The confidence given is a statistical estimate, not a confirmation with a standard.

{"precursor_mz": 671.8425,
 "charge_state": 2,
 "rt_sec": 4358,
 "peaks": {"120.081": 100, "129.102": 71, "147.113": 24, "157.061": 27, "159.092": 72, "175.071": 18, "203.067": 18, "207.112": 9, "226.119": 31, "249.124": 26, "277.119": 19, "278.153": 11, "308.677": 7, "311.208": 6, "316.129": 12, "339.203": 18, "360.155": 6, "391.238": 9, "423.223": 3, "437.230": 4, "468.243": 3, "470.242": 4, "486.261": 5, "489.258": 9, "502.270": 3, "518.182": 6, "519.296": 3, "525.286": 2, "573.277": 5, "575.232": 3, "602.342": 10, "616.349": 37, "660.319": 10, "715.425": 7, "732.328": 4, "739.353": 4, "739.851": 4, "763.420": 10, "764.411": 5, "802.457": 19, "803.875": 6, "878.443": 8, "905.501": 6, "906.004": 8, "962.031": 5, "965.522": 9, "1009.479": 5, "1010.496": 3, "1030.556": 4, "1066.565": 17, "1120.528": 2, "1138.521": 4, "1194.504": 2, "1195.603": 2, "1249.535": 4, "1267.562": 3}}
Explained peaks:
120.081	immonium F
159.092	immonium W
249.124	a2
277.119	b2
360.155	b3-H2O
489.258	y3
602.342	y4
715.425	y5
802.457	y6
965.522	y7
1066.565	y8
1195.603	y9
Possible identities: {"FETYSLLWQR": 0.99}
Mods: none
Chemical formula: C64H91N15O17
Precursor mass error: -1.0 ppm
Intensity explained: 40%
Bond coverage: 7 of 9
Species: Mus musculus
Order taken from the database: W8-R10
Probable co-eluting peptide: SDWEVKEEMDFPQLMK/3 at m/z 671.31, with y1 147.113, b2 203.067, y2 278.153, y3 391.238, y4 519.296, y5 616.349, y6 763.420, y7 878.443, y8 1009.479, y9 1138.521

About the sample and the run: In terms of species, the sample is from Mus musculus. Sample details: material: nuclear extract; extract: GFP-trap immunoprecipitate. Proteins were digested with trypsin. For these measurements the instrument was Q Exactive HF-X and fragmentation was done by HCD.